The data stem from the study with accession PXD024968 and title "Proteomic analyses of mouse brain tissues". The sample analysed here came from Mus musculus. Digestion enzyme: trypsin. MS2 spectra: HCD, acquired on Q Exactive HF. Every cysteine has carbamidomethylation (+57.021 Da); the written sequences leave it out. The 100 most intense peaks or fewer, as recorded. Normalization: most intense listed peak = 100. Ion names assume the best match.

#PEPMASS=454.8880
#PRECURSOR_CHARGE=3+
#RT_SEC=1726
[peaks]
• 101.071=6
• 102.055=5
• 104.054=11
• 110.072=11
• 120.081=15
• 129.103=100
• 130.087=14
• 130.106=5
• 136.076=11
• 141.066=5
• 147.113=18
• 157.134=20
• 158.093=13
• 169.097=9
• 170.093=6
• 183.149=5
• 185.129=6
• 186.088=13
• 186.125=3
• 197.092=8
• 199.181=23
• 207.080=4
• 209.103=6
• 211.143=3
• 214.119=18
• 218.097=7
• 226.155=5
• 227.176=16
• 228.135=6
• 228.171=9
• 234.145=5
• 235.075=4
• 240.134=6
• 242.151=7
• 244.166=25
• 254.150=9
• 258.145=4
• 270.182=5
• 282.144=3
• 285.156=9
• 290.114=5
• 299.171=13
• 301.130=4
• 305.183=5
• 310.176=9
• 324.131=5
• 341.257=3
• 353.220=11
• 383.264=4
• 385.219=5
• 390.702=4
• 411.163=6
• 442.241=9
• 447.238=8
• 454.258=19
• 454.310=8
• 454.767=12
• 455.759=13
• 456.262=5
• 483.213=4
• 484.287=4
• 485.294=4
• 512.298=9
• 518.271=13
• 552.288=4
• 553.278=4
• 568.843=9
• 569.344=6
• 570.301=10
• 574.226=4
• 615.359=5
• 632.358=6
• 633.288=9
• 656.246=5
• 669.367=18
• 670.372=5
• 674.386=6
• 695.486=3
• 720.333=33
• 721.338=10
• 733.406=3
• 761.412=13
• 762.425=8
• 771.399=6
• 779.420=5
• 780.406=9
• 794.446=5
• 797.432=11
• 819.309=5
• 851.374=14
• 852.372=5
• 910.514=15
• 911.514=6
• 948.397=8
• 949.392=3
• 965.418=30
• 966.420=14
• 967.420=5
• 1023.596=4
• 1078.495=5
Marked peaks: 147.113 = y1 +K, 310.176 = y2 +Y, 447.238 = y3 +H, 518.271 = y4 +A, 720.333 = y6 +SD, 851.374 = y7 +M, 965.418 = y8 +N, 483.213 = y8^2, 1078.495 = y9 +I, 214.119 = b2 +VN, 285.156 = b3 +A, 129.103 = y1-18, 130.087 = y1-17, 948.397 = y8-17, 197.092 = b2-17, 186.125 = a2, 299.171 = int. NAI, 324.131 = int. DAH, 411.163 = int. SDAH, 104.054 = imm(M), 110.072 = imm(H), 136.076 = imm(Y), 130.106 = y1-18 13C, 721.338 = y6 13C, 852.372 = y7 13C, 949.392 = y8-17 13C, 966.420 = y8 13C, 967.420 = y8 13C2
Call: VNAINMSDAHYK (near certain, 99%)
Mods: none
Molecular formula: C58H91N17O19S
Matched intensity: 41%
Backbone bonds with an ion: 9 of 11
Protein: Nebulin (Neb, A0A571BF58)
Taxon: Mus musculus